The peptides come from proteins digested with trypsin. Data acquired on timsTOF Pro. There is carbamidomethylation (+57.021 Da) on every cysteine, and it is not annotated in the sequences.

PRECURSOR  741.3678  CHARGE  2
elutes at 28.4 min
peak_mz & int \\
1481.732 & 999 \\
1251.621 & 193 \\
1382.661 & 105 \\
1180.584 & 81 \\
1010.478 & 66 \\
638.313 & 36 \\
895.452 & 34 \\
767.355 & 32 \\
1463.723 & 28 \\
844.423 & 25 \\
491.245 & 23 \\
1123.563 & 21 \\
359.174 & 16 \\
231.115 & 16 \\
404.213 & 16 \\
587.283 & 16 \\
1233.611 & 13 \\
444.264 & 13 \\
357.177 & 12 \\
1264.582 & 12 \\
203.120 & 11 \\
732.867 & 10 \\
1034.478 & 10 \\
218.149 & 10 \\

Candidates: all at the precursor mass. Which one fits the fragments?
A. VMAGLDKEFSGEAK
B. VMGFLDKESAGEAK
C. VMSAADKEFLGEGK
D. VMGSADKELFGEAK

Answer: A, VMAGLDKEFSGEAK. A count of matched b and y ions gives 16 for A, 6 for B, 3 for C and 6 for D.

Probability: 99%
Fragment matches:
ion	m/z
a2	203.120
y2	218.149
b2	231.115
internal AGLD	357.177
b4	359.174
y4	404.213
y5	491.245
b6	587.283
y6	638.313
y7	767.355
b8	844.423
y8	895.452
y9	1010.478
y10	1123.563
y11	1180.584
y12-H2O	1233.611
y12	1251.621
b12	1264.582
y13	1382.661
parent	1481.732